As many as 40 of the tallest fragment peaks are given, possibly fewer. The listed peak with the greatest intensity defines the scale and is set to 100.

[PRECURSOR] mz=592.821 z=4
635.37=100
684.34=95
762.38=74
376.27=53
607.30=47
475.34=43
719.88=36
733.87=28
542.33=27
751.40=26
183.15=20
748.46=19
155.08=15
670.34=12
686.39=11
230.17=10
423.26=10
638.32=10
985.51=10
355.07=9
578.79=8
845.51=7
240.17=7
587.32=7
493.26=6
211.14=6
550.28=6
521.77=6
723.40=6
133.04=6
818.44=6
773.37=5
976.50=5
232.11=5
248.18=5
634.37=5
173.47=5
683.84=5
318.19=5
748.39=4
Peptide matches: {"(tmt)-TFC(cam)IPHGGGGPGVGPIC(cam)VK(tmt)": "99%"}
Molecular formula: C100[13C]8H172N26[15N]2O27S2 | Calculated monoisotopic mass: 2367.2597 Da | Bonds covered: 14 of 18 | Protein: Glycine cleavage system P protein (CTHT_0010930, G0S0R1) | Position in protein: 824-842 | Stretches of unproven order: T1-C3, P5-H6, P11-G12
Fragment ions: 635.37 is y(3) | 684.34 is b(12)++ | 762.38 is b(14)++ | 376.27 is y(1) | 607.30 is b(10)++ | 475.34 is y(2) | 733.87 is b(13)++ | 751.40 is b(4) | 183.15 is int(IP-CO) | 748.46 is y(4) | 155.08 is int(GP) | 230.17 is intact tag | 423.26 is y(5)++ | 638.32 is b(3) | 985.51 is b(6) | 578.79 is b(9)++ | 845.51 is y(5) | 493.26 is b(6)++ | 211.14 is int(IP) | 550.28 is b(8)++ | 521.77 is b(7)++ | 723.40 is a(4) | 133.04 is imm C(cam) | 318.19 is y(3)++

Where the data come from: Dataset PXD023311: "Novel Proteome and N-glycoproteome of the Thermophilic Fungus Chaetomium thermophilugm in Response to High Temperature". The sample was taken from Thermochaetoides thermophila. Recorded for this sample: strain: CGMCC 3.17990; material: mycelium; medium: CCM medium; time: 3 days growth; temperature: 30, 50 and 55 °C mixed in one TMT set; fraction: 9. The peptides come from proteins digested with trypsin. Mass spectrometer: Q Exactive Plus. Fragmentation method: HCD.